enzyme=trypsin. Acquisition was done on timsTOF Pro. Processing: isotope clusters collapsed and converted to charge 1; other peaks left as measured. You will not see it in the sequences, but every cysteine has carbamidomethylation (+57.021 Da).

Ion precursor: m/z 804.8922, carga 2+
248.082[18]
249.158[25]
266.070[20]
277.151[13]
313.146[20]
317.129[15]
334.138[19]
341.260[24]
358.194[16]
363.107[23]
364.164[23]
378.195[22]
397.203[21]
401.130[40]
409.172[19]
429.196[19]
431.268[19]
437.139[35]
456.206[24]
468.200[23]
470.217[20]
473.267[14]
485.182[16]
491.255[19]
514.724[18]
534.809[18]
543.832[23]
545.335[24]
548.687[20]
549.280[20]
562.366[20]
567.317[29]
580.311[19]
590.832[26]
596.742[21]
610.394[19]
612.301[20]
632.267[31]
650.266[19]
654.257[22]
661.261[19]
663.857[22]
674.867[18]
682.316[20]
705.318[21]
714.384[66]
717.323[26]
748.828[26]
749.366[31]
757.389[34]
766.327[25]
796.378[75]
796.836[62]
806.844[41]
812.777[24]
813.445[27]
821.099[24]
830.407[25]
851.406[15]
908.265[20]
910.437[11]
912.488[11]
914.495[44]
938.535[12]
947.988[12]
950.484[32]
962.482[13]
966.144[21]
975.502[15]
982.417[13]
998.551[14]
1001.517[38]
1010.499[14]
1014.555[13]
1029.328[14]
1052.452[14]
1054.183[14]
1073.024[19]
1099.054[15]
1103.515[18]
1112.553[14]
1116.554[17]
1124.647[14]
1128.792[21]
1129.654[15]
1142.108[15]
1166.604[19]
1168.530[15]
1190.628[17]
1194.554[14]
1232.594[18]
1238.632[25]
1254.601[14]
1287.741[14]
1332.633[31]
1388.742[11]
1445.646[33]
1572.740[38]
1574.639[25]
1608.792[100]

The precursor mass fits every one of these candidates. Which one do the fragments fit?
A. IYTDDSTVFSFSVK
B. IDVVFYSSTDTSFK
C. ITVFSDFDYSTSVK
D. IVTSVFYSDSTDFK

IYTDDSTVFSFSVK, labeled A. Totals of matched b and y ions: 9 for A, 0 for B, 0 for C and 0 for D.

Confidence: 99%
Marked peaks: 249.158 -> a2, 277.151 -> b2, 378.195 -> b3, 567.317 -> y5, 714.384 -> y6, 796.378 -> parent-NH3 2+, 813.445 -> y7, 914.495 -> y8, 1001.517 -> y9, 1116.554 -> y10, 1332.633 -> y12